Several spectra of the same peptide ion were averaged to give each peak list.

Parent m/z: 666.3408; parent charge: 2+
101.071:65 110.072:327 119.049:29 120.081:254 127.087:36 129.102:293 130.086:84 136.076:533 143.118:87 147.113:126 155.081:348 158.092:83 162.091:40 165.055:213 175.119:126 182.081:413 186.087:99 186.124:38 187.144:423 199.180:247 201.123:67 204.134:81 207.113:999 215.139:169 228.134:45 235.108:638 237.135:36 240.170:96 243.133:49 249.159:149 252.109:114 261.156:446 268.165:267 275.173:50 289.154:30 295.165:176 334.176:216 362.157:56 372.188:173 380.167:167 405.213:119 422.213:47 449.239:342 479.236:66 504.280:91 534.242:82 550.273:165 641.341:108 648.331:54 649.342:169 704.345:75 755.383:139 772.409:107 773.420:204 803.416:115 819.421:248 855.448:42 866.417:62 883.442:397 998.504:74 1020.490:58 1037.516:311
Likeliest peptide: SFVAVHNQPGLY, confident
Calculated monoisotopic mass: 1330.6670 Da; Share of listed intensity explained: 59%; Backbone bonds with an ion: 9 of 11; Organism: Escherichia coli
Ion assignments: 207.11: a2 | 235.11: b2 | 136.08: imm(Y) | 182.08: y1 | 883.44: b8 | 155.08: int(PG) | 449.24: y4 | 110.07: imm(H) | 1037.52: b10 | 268.17: int(PGL) | 120.08: imm(F) | 334.18: b3 | 295.17: y2 | 380.17: int(HNQ) | 755.38: b7 | 405.21: b4 | 252.11: int(HN) | 641.34: b6 | 504.28: b5 | 998.50: y9 | 479.24: int(VHNQ) | 101.07: imm(Q) | 866.42: b8-NH3 | 1020.49: b10-NH3 | 422.21: int(AVHN) | 855.45: a8 | 237.14: int(VH) | 127.09: int(PG-CO)

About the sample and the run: Derived from Escherichia coli. The fragmentation method was HCD.